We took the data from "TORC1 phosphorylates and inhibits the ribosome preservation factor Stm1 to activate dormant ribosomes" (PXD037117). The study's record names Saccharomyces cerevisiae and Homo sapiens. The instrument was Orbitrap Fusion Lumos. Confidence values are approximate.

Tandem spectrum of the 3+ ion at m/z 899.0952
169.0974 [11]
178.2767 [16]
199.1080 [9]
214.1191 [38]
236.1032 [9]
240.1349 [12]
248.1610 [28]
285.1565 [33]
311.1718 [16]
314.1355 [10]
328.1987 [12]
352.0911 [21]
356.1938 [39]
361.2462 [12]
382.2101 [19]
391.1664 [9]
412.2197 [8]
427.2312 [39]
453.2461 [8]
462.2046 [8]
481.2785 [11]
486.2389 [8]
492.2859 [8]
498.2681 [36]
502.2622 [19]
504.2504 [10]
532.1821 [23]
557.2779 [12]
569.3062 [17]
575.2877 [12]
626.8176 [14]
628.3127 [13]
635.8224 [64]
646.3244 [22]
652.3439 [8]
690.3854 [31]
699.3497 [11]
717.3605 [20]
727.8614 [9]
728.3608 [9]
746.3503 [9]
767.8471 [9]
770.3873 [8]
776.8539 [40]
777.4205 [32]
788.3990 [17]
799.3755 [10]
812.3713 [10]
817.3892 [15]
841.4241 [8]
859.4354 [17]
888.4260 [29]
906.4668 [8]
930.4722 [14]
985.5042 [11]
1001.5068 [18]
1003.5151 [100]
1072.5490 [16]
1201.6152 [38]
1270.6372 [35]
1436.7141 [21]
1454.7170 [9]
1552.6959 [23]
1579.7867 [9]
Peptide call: AAAAAAAATM(+15.99)ALAAPSS(+79.97)PTPESPTMLTK (prob. 95%)
Modified residues: oxidation on M10 and phosphorylation on S17
Formula: C111H188N29O42PS2
Monoisotopic mass: 2694.2646 Da
Matched intensity: 72%
Bond coverage: 19 of 27
Neutral mass: 2694.264 Da
Order not fixed by the main ion series: T9-M10, P15-S17, P18-T19, P23-T24, T27-K28
Peak labels:
169.10 → internal-AP
199.11 → internal-PT
214.12 → b3
240.13 → internal-AAP
248.16 → y2
285.16 → b4
314.14 → internal-PES
328.20 → a5
352.09 → internal-PSS(+79.97)
356.19 → b5
361.25 → y3
391.17 → internal-AATM(+15.99)
427.23 → b6
492.29 → y4
498.27 → b7
502.26 → y9++
569.31 → b8
635.82 → y12-H3PO4++
652.34 → b9-H2O
690.39 → y6
727.86 → y14-H3PO4++
728.36 → y14-H3PO4++ 13C
767.85 → y14-H2O++
776.85 → y14++
777.42 → y7
799.38 → b10-H2O
812.37 → y15++
817.39 → b10
888.43 → b11
906.47 → y8
985.50 → y9-H2O
1001.51 → b12
1003.52 → y9
1072.55 → b13
1201.62 → y11
1270.64 → y12-H3PO4
1454.72 → y14-H3PO4
1552.70 → y14